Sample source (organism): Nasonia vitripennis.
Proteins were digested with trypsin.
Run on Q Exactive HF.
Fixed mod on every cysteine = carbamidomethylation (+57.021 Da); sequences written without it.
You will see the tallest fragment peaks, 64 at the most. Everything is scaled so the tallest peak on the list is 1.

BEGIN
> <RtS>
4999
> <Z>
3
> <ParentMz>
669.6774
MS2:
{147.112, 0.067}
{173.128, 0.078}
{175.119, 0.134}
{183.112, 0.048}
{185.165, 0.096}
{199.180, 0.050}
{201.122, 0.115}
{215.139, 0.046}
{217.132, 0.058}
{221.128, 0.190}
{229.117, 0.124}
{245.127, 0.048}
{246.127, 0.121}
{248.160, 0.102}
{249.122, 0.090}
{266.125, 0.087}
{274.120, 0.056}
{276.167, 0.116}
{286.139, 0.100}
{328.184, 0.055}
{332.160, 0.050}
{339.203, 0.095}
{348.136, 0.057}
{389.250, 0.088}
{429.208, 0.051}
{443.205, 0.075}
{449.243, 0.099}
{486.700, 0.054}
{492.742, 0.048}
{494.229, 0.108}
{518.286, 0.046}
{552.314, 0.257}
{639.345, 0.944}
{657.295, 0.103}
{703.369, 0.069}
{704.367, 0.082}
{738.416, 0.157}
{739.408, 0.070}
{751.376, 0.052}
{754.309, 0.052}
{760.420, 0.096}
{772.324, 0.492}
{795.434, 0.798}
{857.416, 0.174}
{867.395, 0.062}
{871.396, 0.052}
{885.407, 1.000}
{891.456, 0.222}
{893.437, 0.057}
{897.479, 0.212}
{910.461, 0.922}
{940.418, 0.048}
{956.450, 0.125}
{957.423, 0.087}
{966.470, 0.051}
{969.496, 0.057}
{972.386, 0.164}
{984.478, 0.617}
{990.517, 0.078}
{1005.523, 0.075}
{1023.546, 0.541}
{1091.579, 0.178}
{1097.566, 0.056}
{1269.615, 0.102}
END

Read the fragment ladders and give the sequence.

Precursor m/z 669.6774 at 3+ works out to 2006.010 Da neutral mass.

We read the y series from the C-terminus, starting from water plus a proton (19.018):
y1 175.119: +156.101 = R
y2 276.167: +101.048 = T
y3 389.250: +113.083 = L/I
y4 552.314: +163.064 = Y
y5 639.345: +87.031 = S
y6 738.416: +99.071 = V
y7 795.434: +57.018 = G
y8 910.461: +115.027 = D
y9 1023.546: +113.085 = L/I
Going from the last y ion to the whole peptide (MH+): 983.47 = a stretch that the mass alone does not identify

For the b series, read from the N-terminus and start from a proton (1.007):
b ion 266.125: +265.118 = a gap, perhaps H + Q
b ion 657.295: +391.170 = a stretch that the mass alone does not identify
b ion 772.324: +115.029 = D
b ion 885.407: +113.083 = L/I
b ion 984.478: +99.071 = V
b ion 1097.566: +113.088 = L/I
b ion 1269.615: +172.049 = a gap, perhaps D + G

Putting the steps together: {265.118}{391.170}DLVLDGVSYLTR. This is not a full sequence. I and L are not distinguished.

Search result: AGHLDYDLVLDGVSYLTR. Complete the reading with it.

265.118 Da is AGH, whose residues add up to 265.117.
391.170 Da is LDY, whose residues add up to 391.174.
Calculated mass 2006.011 Da; observed 2006.010 Da.

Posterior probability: 0.99
Matched peaks: 175.12 is y1, 201.12 is internal LD-CO, 215.14 is internal LT, 229.12 is internal LD, 266.13 is b3, 276.17 is y2, 286.14 is internal LDG, 328.18 is internal DLV, 389.25 is y3, 443.21 is b8^2, 492.74 is b9^2, 552.31 is y4, 639.35 is y5, 657.30 is b6, 738.42 is y6, 754.31 is b7-H2O, 772.32 is b7, 795.43 is y7, 857.42 is a8, 867.40 is b8-H2O, 885.41 is b8, 893.44 is y8-NH3, 910.46 is y8, 966.47 is b9-H2O, 984.48 is b9, 1023.55 is y9, 1097.57 is b10, 1269.62 is b12